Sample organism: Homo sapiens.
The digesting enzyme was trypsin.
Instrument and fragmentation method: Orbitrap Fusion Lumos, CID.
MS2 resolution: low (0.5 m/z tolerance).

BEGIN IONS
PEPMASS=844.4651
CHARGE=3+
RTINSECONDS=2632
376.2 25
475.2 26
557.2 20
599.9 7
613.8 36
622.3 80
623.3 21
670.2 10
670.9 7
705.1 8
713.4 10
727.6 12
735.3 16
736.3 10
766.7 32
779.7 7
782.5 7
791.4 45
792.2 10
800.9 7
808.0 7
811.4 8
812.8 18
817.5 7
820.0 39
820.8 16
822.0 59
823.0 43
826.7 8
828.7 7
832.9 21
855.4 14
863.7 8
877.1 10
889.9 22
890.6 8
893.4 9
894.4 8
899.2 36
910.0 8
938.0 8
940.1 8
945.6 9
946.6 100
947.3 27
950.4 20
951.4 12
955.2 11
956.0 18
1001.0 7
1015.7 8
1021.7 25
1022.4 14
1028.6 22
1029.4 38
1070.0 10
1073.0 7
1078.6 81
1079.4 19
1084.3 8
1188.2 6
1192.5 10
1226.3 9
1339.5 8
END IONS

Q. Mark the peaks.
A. 376.2: y1+, 475.2: y2+, 557.2: b8++, 613.8: b9++, 622.3: y3+, 623.3: y3+ 13C, 670.2: b10++, 727.6: b11++, 735.3: y4+, 782.5: b12-H2O++, 791.4: b12++, 800.9: y13-H2O++, 820.0: b13++, 855.4: b14++, 889.9: b15-H2O++, 893.4: y6+, 899.2: b15++, 946.6: b16-H2O++, 950.4: y7+, 951.4: y7+ 13C, 956.0: b16++, 1029.4: b17++, 1078.6: y8+, 1079.4: y8+ 13C, 1192.5: y9+, 1339.5: b10+

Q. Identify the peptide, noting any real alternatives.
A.
  (tmt)-GHTEC(cam)VEALINQGASIFVK(tmt) (99%)